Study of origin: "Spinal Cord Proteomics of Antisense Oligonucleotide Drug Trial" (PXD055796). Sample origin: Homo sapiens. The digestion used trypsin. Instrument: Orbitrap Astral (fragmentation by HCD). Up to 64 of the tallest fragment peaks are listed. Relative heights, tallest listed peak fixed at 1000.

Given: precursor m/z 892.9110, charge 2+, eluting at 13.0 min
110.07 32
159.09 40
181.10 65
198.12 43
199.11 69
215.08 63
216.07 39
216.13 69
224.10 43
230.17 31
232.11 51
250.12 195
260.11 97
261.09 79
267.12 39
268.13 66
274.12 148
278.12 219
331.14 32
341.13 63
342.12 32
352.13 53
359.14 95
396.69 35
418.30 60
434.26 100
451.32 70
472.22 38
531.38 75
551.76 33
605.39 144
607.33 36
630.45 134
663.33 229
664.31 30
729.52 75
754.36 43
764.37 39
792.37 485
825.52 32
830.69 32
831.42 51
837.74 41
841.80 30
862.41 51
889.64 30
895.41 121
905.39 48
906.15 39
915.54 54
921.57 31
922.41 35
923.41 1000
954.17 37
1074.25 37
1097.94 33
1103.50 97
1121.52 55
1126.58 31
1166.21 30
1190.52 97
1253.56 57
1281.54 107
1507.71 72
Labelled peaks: y2 at 278.12; y5 at 664.31; y7 at 862.41; b1 at 434.26; b3 at 663.33; b4 at 792.37; b5 at 923.41; b7 at 1121.52; b8 at 1281.54; b10 at 1507.71; y2-H2O at 260.11; b5-H2O at 905.39; b7-H2O at 1103.50; a5 at 895.41; internal PT-H2O at 181.10; internal PT at 199.11; internal EM at 261.09; internal C(+57.02)L at 274.12; internal PTC(+57.02) at 359.14; internal PTC(+57.02)L at 472.22
Leading candidate: (+304.21)-ENDEMPTC(+57.02)LLC(+57.02)V [secure]
Modifications: a TMTpro tag on the N-terminus, carbamidomethylation on C8 and carbamidomethylation on C11; Formula: C67[13C]7H122N16[15N]2O26S3; Theoretical neutral mass: 1783.8115 Da; Backbone bonds with an ion: 7 of 11; Species: Homo sapiens; Peptide ends: one end was not made by the enzyme